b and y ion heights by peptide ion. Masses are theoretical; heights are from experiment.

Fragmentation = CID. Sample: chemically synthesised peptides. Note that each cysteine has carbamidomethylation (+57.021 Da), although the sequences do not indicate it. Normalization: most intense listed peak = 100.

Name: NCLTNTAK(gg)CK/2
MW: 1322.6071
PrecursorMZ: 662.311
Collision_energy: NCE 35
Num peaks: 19
275.081 20 b2
307.143 11 y2
388.165 18 b3
468.732 2 y7^2+
489.213 48 b4
509.243 2 b8^2+
525.274 5 y8^2+
549.281 30 y3
603.255 12 b5
605.289 48 y9^2+
620.318 15 y4
704.303 16 b6
721.366 18 y5
775.340 100 b7
835.409 25 y6
936.457 36 y7
1017.478 9 b8
1049.541 24 y8
1177.509 7 b9

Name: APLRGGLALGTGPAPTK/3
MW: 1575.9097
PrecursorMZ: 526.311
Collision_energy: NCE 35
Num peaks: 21
333.208 7 b7^2+
336.190 7 y7^2+
345.213 20 y3
364.701 7 y8^2+
368.727 33 b8^2+
421.243 10 y9^2+
425.269 100 b9^2+
453.780 13 b10^2+
495.304 27 b5
504.303 43 b11^2+
513.303 43 y5
570.325 37 y6
616.859 27 b14^2+
665.409 10 b7
671.372 13 y7
715.909 10 b16^2+
728.394 47 y8
736.446 23 b8
841.478 3 y9
849.531 13 b9
906.552 3 b10

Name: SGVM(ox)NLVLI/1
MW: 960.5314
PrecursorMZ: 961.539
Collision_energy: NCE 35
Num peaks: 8
391.165 2 b4
457.338 2 y4
505.208 2 b5
571.381 1 y5
618.292 26 b6
717.360 100 b7
718.417 2 y6
830.444 99 b8

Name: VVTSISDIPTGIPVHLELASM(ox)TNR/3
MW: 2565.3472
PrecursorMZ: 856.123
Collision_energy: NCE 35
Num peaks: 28
500.308 3 b5
537.245 1 y4
587.340 1 b6
594.296 2 y10^2+
624.277 2 y5
692.356 33 y12^2+
695.314 1 y6
702.367 4 b7
748.898 2 y13^2+
758.922 1 b15^2+
777.409 3 y14^2+
808.398 2 y7
815.451 10 b8
827.933 3 y15^2+
876.459 100 y16^2+
933.001 17 y17^2+
936.527 1 b18^2+
937.441 2 y8
972.046 3 b19^2+
990.515 18 y18^2+
1034.031 77 y19^2+
1050.525 2 y9
1089.080 2 b21^2+
1090.573 4 y20^2+
1134.089 11 y21^2+
1183.657 6 b12
1184.612 28 y22^2+
1383.705 3 y12

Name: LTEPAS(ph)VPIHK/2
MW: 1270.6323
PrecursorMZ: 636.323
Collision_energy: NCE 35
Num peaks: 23
215.139 5 b2
284.172 8 y2
297.192 1 y5^2+
344.182 15 b3
380.691 1 y6^2+
397.256 3 y3
416.210 25 y7^2+
441.234 2 b4
464.736 38 y8^2+
494.309 100 y4
512.271 14 b5
529.258 17 y9^2+
563.271 12 b10^2+
579.781 17 y10^2+
593.377 16 y5
679.270 1 b6
760.375 14 y6
778.338 10 b7
831.412 35 y7
928.465 89 y8
988.475 1 b9
1057.508 4 y9
1125.534 8 b10

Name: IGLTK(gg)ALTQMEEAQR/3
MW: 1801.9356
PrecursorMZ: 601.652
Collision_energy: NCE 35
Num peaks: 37
175.119 7 y1
252.132 1 y4^2+
284.197 8 b3
303.178 16 y2
314.195 5 b5^2+
316.654 3 y5^2+
374.215 39 y3
382.174 15 y6^2+
385.245 12 b4
406.255 7 b7^2+
446.203 26 y7^2+
456.779 22 b8^2+
496.727 69 y8^2+
503.257 66 y4
520.809 42 b9^2+
553.269 13 y9^2+
586.329 51 b10^2+
588.788 20 y10^2+
627.382 27 b5
632.300 100 y5
650.850 18 b11^2+
698.420 28 b6
709.856 34 y11^2+
715.371 22 b12^2+
750.890 7 b13^2+
760.380 63 y12^2+
763.340 74 y6
811.504 57 b7
814.919 27 b14^2+
816.922 36 y13^2+
845.433 55 y14^2+
891.399 19 y7
912.551 21 b8
992.447 10 y8
1040.610 9 b9
1105.531 2 y9
1171.650 3 b10

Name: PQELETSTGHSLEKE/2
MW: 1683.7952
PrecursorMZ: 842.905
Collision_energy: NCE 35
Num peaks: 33
276.155 9 y2
355.161 21 b3
405.198 7 y3
450.725 3 y8^2+
468.245 14 b4
518.282 9 y4
540.751 1 b10^2+
584.267 3 b11^2+
597.288 19 b5
605.314 25 y5
609.286 1 y11^2+
640.810 2 b12^2+
665.828 4 y12^2+
698.336 11 b6
705.331 36 b13^2+
730.349 12 y13^2+
742.373 13 y6
769.378 100 b14^2+
785.368 23 b7
794.378 12 y14^2+
799.394 43 y7
886.415 2 b8
900.442 17 y8
943.437 7 b9
987.474 29 y9
1080.496 30 b10
1088.522 56 y10
1167.528 13 b11
1217.564 31 y11
1280.612 18 b12
1330.649 19 y12
1409.654 26 b13
1459.691 22 y13

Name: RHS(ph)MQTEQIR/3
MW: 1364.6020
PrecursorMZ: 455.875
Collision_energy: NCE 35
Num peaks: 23
147.587 3 b2^2+
175.119 13 y1
231.086 5 b3^2+
288.203 11 y2
294.167 27 b2
296.607 9 b4^2+
323.680 16 y5^2+
360.636 90 b5^2+
387.709 20 y6^2+
411.160 70 b6^2+
416.262 40 y3
461.166 3 b3
475.681 10 b7^2+
536.728 2 y8^2+
539.710 6 b8^2+
545.304 54 y4
592.206 3 b4
596.252 11 b9^2+
605.258 6 y9^2+
646.352 100 y5
720.265 8 b5
774.410 11 y6
905.451 2 y7

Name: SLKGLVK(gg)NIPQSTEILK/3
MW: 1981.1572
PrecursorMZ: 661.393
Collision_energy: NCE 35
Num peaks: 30
329.218 1 b3
386.240 2 b4
420.769 2 b7^2+
458.261 36 y8^2+
477.790 5 b8^2+
499.324 11 b5
502.324 2 y4
514.803 5 y9^2+
534.332 38 b9^2+
571.824 2 y10^2+
582.859 3 b10^2+
598.392 27 b6
603.371 1 y5
646.888 2 b11^2+
690.403 7 y6
692.893 10 y11^2+
742.428 4 y12^2+
798.970 1 y13^2+
805.449 3 b14^2+
818.462 4 y7
827.480 11 y14^2+
840.530 6 b7
861.991 4 b15^2+
891.528 8 y15^2+
915.515 100 y8
918.533 6 b16^2+
954.573 3 b8
1028.599 3 y9
1067.657 14 b9
1142.642 2 y10

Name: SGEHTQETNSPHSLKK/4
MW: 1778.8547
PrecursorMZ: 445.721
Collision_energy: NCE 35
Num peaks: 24
145.061 10 b2
147.113 3 y1
256.609 7 b5^2+
320.638 14 b6^2+
355.221 7 y6^2+
380.872 10 y10^3+
385.159 17 b7^2+
398.737 7 y7^2+
411.162 10 b4
423.558 7 y11^3+
435.683 14 b8^2+
455.759 21 y8^2+
457.241 7 y12^3+
475.324 7 y4
502.927 14 y13^3+
506.283 55 y9^2+
512.210 3 b5
545.257 7 b15^3+
545.941 100 y14^3+
564.948 48 y15^3+
570.804 62 y10^2+
640.269 7 b6
685.357 7 y12^2+
753.887 7 y13^2+

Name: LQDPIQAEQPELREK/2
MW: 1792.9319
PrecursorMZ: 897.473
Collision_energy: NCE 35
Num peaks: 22
357.177 2 b3
432.257 3 y3
454.230 2 b4
545.341 7 y4
567.314 2 b5
614.320 2 y10^2+
670.862 2 y11^2+
674.383 1 y5
695.372 3 b6
719.388 100 y12^2+
766.409 3 b7
771.436 27 y6
776.902 17 y13^2+
824.420 3 b14^2+
840.931 2 y14^2+
1023.511 7 b9
1028.537 7 y8
1099.574 12 y9
1227.633 6 y10
1249.606 1 b11
1437.770 5 y12
1552.797 2 y13

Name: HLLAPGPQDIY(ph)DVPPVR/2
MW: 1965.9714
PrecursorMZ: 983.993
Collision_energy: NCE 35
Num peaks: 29
364.234 9 b3
371.240 2 y3
435.271 37 b4
468.293 61 y4
532.324 1 b5
567.361 47 y5
589.346 2 b6
682.388 1 y6
689.824 1 y11^2+
718.334 2 y12^2+
766.861 45 y13^2+
802.379 13 y14^2+
814.457 2 b8
858.921 3 y15^2+
915.464 3 y16^2+
925.418 6 y7
929.484 10 b9
1038.502 14 y8
1042.568 4 b10
1153.529 5 y9
1285.598 1 b11
1378.640 8 y11
1400.625 22 b12
1435.662 23 y12
1499.693 36 b13
1532.714 100 y13
1603.752 14 y14
1716.836 13 y15
1792.867 2 b16

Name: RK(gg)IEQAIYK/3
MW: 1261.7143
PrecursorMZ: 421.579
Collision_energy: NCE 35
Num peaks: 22
147.113 13 y1
200.127 5 b2^2+
247.652 6 y4^2+
256.669 39 b3^2+
310.176 53 y2
311.682 29 y5^2+
321.190 49 b4^2+
376.203 29 y6^2+
385.219 64 b5^2+
399.246 15 b2
423.260 1 y3
432.745 5 y7^2+
477.280 28 b7^2+
494.297 100 y4
512.330 32 b3
553.814 3 y8^2+
558.812 12 b8^2+
622.356 76 y5
641.373 18 b4
751.398 28 y6
769.432 1 b5
840.469 2 b6

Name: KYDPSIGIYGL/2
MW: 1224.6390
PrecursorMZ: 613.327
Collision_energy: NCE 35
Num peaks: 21
189.123 9 y2
292.166 4 b2
352.187 70 y3
352.684 8 b6^2+
407.193 57 b3
437.737 13 b8^2+
465.271 16 y4
504.245 7 b4
519.269 23 b9^2+
522.292 57 y5
547.779 80 b10^2+
591.277 96 b5
635.376 8 y6
704.361 79 b6
722.408 4 y7
761.383 7 b7
819.461 61 y8
874.467 100 b8
934.488 5 y9
1037.530 45 b9
1094.552 21 b10